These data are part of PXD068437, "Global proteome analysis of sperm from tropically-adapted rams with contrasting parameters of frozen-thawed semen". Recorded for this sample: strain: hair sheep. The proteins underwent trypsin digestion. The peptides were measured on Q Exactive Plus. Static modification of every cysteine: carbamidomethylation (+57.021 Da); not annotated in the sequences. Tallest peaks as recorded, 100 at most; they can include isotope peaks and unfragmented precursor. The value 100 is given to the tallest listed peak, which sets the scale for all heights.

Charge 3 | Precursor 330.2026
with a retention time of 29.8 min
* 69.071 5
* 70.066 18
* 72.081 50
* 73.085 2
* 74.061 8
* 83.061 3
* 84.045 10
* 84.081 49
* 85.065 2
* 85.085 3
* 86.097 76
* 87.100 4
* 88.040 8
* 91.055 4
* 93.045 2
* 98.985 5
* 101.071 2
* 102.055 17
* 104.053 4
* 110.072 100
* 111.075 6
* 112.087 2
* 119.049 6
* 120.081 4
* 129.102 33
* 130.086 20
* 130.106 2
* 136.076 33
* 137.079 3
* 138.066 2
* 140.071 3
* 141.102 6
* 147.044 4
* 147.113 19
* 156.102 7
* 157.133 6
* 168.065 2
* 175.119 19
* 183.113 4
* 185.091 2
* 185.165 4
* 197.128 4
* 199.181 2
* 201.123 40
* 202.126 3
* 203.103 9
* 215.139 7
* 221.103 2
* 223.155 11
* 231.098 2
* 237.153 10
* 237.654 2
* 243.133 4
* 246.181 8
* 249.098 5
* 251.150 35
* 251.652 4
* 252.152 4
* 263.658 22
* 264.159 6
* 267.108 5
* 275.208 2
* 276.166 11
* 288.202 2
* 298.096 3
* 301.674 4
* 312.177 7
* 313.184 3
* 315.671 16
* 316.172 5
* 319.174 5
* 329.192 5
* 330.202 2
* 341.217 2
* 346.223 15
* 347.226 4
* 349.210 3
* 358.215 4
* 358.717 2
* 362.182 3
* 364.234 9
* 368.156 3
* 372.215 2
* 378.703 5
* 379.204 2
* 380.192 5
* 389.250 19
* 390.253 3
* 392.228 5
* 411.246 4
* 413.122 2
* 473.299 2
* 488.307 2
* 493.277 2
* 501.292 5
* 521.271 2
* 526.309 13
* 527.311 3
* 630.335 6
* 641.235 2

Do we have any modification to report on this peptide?
No, nothing to report.

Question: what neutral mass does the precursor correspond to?
Using (m/z − 1.00728) × 3, the mass is 987.586 Da.

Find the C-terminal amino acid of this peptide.
Lysine (K)

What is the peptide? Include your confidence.
HLLHEIVK
Confidence in the match: 99%
Alternative assignments: none

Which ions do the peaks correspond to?
72.081 = imm V | 73.085 = imm V isotope | 74.061 = y1++ | 84.045 = imm E-H2O | 84.081 = imm K-NH3 | 85.085 = imm K-NH3 isotope | 86.097 = imm L/I | 87.100 = imm L/I isotope | 102.055 = imm E | 110.072 = imm H | 111.075 = imm H isotope | 129.102 = y1-H2O | 130.086 = y1-NH3 | 130.106 = y1-H2O isotope | 147.113 = y1 | 215.139 = int. EI-CO | 223.155 = a2 | 243.133 = int. EI | 246.181 = y2 | 249.098 = int. HE-H2O | 251.150 = b2 | 252.152 = b2 isotope | 267.108 = int. HE | 315.671 = b5++ | 316.172 = b5++ isotope | 330.202 = prec+++ | 346.223 = b3-H2O | 347.226 = b3-H2O isotope | 362.182 = int. LHE-H2O | 364.234 = b3 | 372.215 = b6++ | 380.192 = int. LHE | 473.299 = a4 | 488.307 = y4 | 493.277 = int. LLHE | 501.292 = b4 | 630.335 = b5

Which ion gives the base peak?
The annotation at m/z 110.072 is imm H, which stands for the immonium ion of histidine.

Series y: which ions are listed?
y1, y2 and y4.